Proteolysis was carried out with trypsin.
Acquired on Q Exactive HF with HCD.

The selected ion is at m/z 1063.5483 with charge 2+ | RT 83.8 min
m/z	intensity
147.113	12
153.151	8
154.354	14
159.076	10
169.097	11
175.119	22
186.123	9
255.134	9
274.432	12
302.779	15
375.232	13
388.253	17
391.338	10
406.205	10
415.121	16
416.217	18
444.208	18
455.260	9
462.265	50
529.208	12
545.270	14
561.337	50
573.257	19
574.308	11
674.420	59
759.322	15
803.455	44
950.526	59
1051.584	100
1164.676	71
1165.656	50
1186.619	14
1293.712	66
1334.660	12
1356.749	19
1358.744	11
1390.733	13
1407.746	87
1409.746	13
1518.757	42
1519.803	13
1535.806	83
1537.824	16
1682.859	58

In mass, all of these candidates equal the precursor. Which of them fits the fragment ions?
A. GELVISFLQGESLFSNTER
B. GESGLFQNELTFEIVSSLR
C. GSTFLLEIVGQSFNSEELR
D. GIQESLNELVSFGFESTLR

Choice B (GESGLFQNELTFEIVSSLR). b and y ions matched in the spectrum: 1 for A, 14 for B, 1 for C and 1 for D.

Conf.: very strong
Peak labels: 159.076 -> a2 | 175.119 -> y1 | 375.232 -> y3 | 416.217 -> a5 | 444.208 -> b5 | 462.265 -> y4 | 561.337 -> y5 | 573.257 -> b6-H2O | 674.420 -> y6 | 803.455 -> y7 | 950.526 -> y8 | 1051.584 -> y9 | 1164.676 -> y10 | 1293.712 -> y11 | 1390.733 -> y12-NH3 | 1407.746 -> y12 | 1518.757 -> y13-NH3 | 1535.806 -> y13 | 1682.859 -> y14